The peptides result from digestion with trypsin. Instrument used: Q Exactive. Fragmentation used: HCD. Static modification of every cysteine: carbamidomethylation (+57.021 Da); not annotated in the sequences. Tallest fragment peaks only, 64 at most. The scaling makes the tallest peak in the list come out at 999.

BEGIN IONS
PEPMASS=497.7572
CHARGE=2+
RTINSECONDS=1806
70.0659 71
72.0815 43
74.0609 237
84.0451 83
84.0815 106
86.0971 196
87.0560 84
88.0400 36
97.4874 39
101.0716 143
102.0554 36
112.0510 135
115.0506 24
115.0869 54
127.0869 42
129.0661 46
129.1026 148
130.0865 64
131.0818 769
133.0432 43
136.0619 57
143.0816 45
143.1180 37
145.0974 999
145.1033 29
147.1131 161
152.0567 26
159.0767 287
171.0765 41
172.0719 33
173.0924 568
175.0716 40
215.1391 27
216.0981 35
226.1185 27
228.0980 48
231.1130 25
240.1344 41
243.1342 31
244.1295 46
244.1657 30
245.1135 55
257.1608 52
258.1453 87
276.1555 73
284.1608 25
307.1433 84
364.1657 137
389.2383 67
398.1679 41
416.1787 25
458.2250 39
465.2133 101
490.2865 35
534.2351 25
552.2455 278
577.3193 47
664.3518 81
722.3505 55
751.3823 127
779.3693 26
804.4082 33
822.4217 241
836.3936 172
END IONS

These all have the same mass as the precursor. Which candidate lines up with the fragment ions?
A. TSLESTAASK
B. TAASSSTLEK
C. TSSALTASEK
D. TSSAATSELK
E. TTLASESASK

B: TAASSSTLEK.

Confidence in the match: 0.99
Labelled peaks:
a1 74.0609
Imm-E-H2O 84.0451
Imm-K-NH3 84.0815
Imm-L/I 86.0971
Imm-E 102.0554
internal-AA-CO 115.0869
y1-H2O 129.1026
y1-NH3 130.0865
internal-AS-CO 131.0818
internal-AA 143.0816
a2 145.0974
y1 147.1131
internal-AS 159.0767
b2 173.0924
internal-SS 175.0716
internal-TL 215.1391
b3-H2O 226.1185
internal-LE 243.1342
b3 244.1295
y2-H2O 258.1453
y2 276.1555
y3 389.2383
y4 490.2865
y5 577.3193
y6 664.3518
y7 751.3823
y8-H2O 804.4082
y8 822.4217